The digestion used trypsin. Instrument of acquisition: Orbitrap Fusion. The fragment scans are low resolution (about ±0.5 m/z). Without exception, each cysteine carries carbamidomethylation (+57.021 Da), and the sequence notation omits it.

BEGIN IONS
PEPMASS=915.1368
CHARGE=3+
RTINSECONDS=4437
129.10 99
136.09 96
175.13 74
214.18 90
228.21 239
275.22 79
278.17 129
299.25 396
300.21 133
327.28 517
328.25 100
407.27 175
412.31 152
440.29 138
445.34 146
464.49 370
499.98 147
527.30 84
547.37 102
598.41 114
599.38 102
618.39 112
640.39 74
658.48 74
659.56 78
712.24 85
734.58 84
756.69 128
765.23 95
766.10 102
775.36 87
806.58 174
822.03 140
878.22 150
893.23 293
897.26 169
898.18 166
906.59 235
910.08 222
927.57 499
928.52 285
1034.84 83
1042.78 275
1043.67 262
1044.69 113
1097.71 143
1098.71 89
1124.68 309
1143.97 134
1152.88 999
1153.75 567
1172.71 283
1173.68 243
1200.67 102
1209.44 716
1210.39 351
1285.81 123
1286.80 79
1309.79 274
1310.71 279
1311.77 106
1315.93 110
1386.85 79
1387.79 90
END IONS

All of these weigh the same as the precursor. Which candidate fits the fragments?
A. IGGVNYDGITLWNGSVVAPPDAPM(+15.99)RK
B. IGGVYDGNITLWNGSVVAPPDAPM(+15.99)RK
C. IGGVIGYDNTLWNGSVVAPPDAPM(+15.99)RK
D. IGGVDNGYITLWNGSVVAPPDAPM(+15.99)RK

C - IGGVIGYDNTLWNGSVVAPPDAPM(+15.99)RK. Match counts for b and y ions: 12 for A, 12 for B, 16 for C and 12 for D.

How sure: high, 99%
Explained peaks: 129.10 y1-H2O+ | 136.09 immonium Y | 228.21 b3+ | 299.25 a4+ | 327.28 b4+ | 412.31 a5+ | 440.29 b5+ | 464.49 y8++ | 499.98 y9++ | 547.37 y4+ | 618.39 y5+ | 775.36 b8+ | 806.58 y22+++ | 927.57 y8+ | 928.52 y8+ M+1 | 1042.78 y19++ | 1097.71 y10+ | 1098.71 y10+ M+1 | 1152.88 y21++ | 1209.44 y22++ | 1315.93 y25++ | 1386.85 b13-NH3+